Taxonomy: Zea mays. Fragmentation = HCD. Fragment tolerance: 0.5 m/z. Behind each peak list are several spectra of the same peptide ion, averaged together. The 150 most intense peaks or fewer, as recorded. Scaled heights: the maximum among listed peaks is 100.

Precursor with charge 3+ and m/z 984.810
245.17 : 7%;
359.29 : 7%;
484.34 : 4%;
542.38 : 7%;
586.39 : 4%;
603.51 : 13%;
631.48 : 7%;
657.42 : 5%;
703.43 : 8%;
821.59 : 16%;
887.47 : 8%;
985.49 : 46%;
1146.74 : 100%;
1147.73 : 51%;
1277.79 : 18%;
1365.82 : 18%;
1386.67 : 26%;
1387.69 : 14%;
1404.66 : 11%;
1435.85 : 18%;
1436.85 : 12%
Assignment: LPSPM[Oxidation]GESAVDC[Carbamidomethyl]GSLASMPDIAFTIGGKK, probability 85%
Modified residues: oxidation on M5 and carbamidomethylation on C12
Calculated monoisotopic mass: 2951.4079 Da
Matched intensity: 73%
Backbone bonds with an ion: 7 of 28
Order taken from the database: L1-M5, G6-S14, A16-S17, P19-I21, A22-F23, T24-K29
Assignments: 484.34 -> y5-H2O, 542.38 -> b5, 586.39 -> y6-NH3, 603.51 -> y6, 821.59 -> y8, 1146.74 -> y11, 1147.73 -> y11 iso1, 1277.79 -> y12, 1386.67 -> b14-H2O, 1387.69 -> b14-H2O iso1, 1404.66 -> b14, 1435.85 -> y14, 1436.85 -> y14 iso1